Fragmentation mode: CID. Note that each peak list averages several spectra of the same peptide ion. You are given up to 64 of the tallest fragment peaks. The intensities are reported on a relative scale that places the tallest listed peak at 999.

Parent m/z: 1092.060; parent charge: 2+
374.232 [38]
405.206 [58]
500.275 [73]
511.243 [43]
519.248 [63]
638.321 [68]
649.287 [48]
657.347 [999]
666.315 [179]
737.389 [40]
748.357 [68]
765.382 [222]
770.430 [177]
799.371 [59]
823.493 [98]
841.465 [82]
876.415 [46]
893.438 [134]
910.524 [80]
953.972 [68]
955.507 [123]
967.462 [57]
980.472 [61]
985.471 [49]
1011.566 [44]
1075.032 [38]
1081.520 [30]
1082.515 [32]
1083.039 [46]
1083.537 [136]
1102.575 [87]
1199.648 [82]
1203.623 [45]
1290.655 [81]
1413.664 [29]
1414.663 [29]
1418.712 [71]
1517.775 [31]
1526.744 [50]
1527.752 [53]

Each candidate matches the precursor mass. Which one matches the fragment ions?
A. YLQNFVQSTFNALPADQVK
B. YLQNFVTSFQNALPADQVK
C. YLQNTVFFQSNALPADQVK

Option A. Totals of matched b and y ions: 20 for A, 15 for B and 10 for C.

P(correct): 99%
Peaks accounted for: 374.232 is y3; 405.206 is b3; 511.243 is int PADQV; 519.248 is b4; 638.321 is a5; 649.287 is b5-17; 657.347 is y6; 666.315 is b5; 737.389 is a6; 748.357 is b6-17; 765.382 is b6; 770.430 is y7; 841.465 is y8; 876.415 is b7-17; 893.438 is b7; 953.972 is y17^2; 955.507 is y9; 980.472 is b8; 1081.520 is b9; 1082.515 is b9 M+1; 1083.039 is parent-18^2; 1083.537 is parent-17^2; 1102.575 is y10; 1203.623 is y11; 1290.655 is y12; 1413.664 is b12; 1414.663 is b12 M+1; 1418.712 is y13; 1517.775 is y14; 1526.744 is b13; 1527.752 is b13 M+1